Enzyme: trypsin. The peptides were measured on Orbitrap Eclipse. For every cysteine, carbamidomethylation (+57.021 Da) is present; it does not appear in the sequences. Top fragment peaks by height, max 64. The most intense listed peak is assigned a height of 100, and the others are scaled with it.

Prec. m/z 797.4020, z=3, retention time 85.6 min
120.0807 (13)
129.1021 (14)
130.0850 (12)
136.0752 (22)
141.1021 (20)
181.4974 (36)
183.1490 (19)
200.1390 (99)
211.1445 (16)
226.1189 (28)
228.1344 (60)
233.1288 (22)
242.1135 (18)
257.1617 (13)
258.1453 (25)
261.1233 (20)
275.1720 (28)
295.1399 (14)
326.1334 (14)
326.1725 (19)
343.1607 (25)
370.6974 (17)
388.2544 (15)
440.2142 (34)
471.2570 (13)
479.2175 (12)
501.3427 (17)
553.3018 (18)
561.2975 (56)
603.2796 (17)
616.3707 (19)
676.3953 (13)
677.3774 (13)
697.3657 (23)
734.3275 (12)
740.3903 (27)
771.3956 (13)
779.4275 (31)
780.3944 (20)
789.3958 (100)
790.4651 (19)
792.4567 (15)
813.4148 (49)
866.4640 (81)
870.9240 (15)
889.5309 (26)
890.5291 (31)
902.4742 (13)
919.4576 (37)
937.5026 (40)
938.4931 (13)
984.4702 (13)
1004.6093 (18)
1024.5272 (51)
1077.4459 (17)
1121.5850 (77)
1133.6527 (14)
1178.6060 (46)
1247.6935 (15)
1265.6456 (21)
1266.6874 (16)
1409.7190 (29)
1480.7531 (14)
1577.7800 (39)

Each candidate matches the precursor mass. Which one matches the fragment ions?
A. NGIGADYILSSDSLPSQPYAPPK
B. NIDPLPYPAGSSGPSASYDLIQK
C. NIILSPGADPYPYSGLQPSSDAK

NIDPLPYPAGSSGPSASYDLIQK, choice B.

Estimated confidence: 99%
Annotated peaks: 129.1021: y1-H2O+, 130.0850: y1-NH3+, 136.0752: imm Y, 183.1490: int PL-CO, 200.1390: a2+, 211.1445: int PL, 226.1189: int PAG, 228.1344: b2+, 233.1288: int PY-CO, 242.1135: int SGP, 257.1617: y2-H2O+, 258.1453: y2-NH3+, 261.1233: int PY, 275.1720: y2+, 326.1334: b3-NH3+, 326.1725: int IDP, 343.1607: b3+, 388.2544: y3+, 440.2142: b4+, 479.2175: int SYDL, 501.3427: y4+, 553.3018: b5+, 561.2975: y10++, 616.3707: y5+, 779.4275: y6+, 780.3944: y16-H2O++, 789.3958: y16++, 813.4148: b7+, 866.4640: y7+, 870.9240: y17++, 919.4576: y18++, 937.5026: y8+, 1024.5272: y9+, 1121.5850: y10+, 1178.6060: y11+, 1265.6456: y12+, 1480.7531: y15+, 1577.7800: y16+